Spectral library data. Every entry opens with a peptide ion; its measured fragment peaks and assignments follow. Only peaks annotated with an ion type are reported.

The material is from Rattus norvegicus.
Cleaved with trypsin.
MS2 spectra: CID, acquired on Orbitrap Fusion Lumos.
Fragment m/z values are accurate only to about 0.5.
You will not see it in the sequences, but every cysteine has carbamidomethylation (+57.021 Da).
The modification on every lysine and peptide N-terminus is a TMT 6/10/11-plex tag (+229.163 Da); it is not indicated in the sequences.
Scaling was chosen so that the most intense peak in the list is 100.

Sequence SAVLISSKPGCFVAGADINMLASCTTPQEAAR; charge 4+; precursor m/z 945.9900
- 623.0 74 "b(8)++"
- 671.4 100 "y(6)"
- 672.3 19 "y(6) isotope"
- 772.4 36 "y(7)"
- 873.4 15 "y(8)"
- 938.6 13 "b(14)++"
- 1002.9 32 "b(16)++"
- 1033.3 19 "y(9)"
- 1060.1 12 "b(17)++"
- 1102.6 10 "y(10)-H2O"
- 1120.5 26 "y(10)"
- 1121.6 14 "y(10) isotope"
- 1173.6 17 "b(19)++ or y(11)-H2O"
- 1191.6 14 "y(11)"
- 1239.4 20 "b(20)++"
- 1295.7 12 "b(21)++"
- 1331.5 23 "b(22)++"
- 1374.9 11 "b(23)++"
- 1556.0 16 "b(26)++"
Confidence: secure, 99%

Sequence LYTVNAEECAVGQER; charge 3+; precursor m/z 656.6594
- 304.2 11 "y(2)"
- 432.2 12 "y(3)"
- 446.4 9 "b(6)++"
- 471.2 4 "y(4)-H2O"
- 474.7 3 "y(8)++"
- 489.2 65 "y(4)"
- 490.2 8 "y(4) isotope"
- 510.7 13 "b(7)++"
- 588.3 21 "y(5)"
- 607.3 2 "b(3)"
- 631.9 4 "y(11)++"
- 690.9 48 "b(10)++"
- 706.4 10 "b(4)"
- 707.4 2 "b(4) isotope"
- 740.4 100 "b(11)++"
- 768.9 22 "b(12)++"
- 819.3 12 "y(7)"
- 824.0 2 "b(13)-H2O++"
- 833.0 3 "b(13)++"
- 891.5 10 "b(6)"
- 892.5 2 "b(6) isotope"
- 897.6 12 "b(14)++"
- 948.4 7 "y(8)"
- 949.3 2 "y(8) isotope"
- 1020.5 9 "b(7)"
- 1077.5 2 "y(9)"
Confidence: secure, 99%

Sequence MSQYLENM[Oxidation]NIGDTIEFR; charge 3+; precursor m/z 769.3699
- 322.2 7 "y(2)"
- 451.2 14 "y(3)"
- 564.3 7 "y(4)"
- 621.7 24 "b(8)++"
- 663.4 6 "y(11)++"
- 665.3 6 "y(5)"
- 678.9 10 "b(9)++"
- 721.3 4 "b(4)-H2O"
- 726.6 11 "b(10)-H2O++"
- 727.9 8 "y(12)++"
- 735.4 100 "b(10)++"
- 739.4 8 "b(4)"
- 780.4 6 "y(6)"
- 821.4 3 "b(12)++"
- 837.4 53 "y(7)"
- 838.4 9 "y(7) isotope"
- 852.5 9 "b(5)"
- 863.0 9 "b(13)-H2O++"
- 871.8 15 "b(13)++"
- 919.5 25 "b(14)-H2O++"
- 928.6 5 "b(14)++"
- 950.5 5 "y(8)"
- 981.5 11 "b(6)"
- 993.1 7 "b(15)++"
- 1064.5 8 "y(9)"
- 1066.6 9 "b(16)++"
Confidence: secure, 99%

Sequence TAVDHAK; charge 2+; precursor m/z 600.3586
- 331.2 17 "b(1)"
- 376.3 21 "y(1)"
- 402.3 10 "b(2)"
- 447.3 17 "y(2)"
- 448.3 3 "y(2) isotope"
- 501.3 16 "b(3)"
- 502.2 5 "b(3) isotope"
- 584.3 100 "y(3)"
- 585.3 13 "y(3) isotope"
- 591.3 91 "precursor-H2O++"
- 616.3 100 "b(4)"
- 699.3 15 "y(4)"
- 753.4 9 "b(5)"
- 798.4 8 "y(5)"
- 824.5 13 "b(6)"
- 869.5 25 "y(6)"
Confidence: secure, 99%